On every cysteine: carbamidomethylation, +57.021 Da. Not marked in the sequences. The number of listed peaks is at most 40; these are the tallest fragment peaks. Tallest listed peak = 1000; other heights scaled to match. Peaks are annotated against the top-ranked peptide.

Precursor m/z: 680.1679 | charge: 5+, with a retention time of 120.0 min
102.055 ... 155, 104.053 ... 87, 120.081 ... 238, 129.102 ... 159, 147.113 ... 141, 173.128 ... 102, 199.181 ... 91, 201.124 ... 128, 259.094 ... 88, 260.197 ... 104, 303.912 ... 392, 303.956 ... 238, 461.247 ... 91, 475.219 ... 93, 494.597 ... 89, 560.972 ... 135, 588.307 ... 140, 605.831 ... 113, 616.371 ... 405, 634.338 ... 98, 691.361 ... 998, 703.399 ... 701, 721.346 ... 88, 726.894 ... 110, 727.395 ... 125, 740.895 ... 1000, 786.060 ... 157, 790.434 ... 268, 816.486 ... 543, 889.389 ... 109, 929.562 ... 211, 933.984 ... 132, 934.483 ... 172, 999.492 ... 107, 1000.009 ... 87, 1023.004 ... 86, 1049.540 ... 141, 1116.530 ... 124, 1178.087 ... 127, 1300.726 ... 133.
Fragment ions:
147.113,y1 +K
260.197,y2 +I
616.371,y6
703.399,y7 +S
816.486,y8 +L
929.562,y9 +I
1300.726,y12 +EEL
605.831,b10^2
634.338,b11^2 +G
691.361,b12^2 +N
461.247,b12^3
740.895,b13^2 +V
790.434,b14^2 +V
560.972,b15^3 +T
933.984,b17^2 +GE
999.492,b18^2 +M
1178.087,b21^2 +VEE
129.102,y1-H2O
173.128,int. VT-CO
201.124,int. VT
259.094,int. EE
102.055,imm(E)
104.053,imm(M)
120.081,imm(F)
934.483,b17^2 iso1
Possible sequences:
- KRFPQHTIMAGNVVTGEMVEELILSGADIIK | 0.99
Formula: C150H250N40O45S2
Calculated mass: 3395.7945 Da
Error: +2.5 ppm
Intensity explained: 76%
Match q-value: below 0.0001
Source protein: GMP reductase 2 (Gmpr2, Q99L27)
Location: 147-177
Organism: Mus musculus
Neutral mass: 3395.803 Da
Order taken from the database: K1-A10, G16-E17, G26-I29

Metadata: The sample under study is from Mus musculus. Conditions of this sample: genotype: wild type; health: healthy. The proteins had been digested by trypsin. Data were collected with HCD fragmentation on Q Exactive HF-X.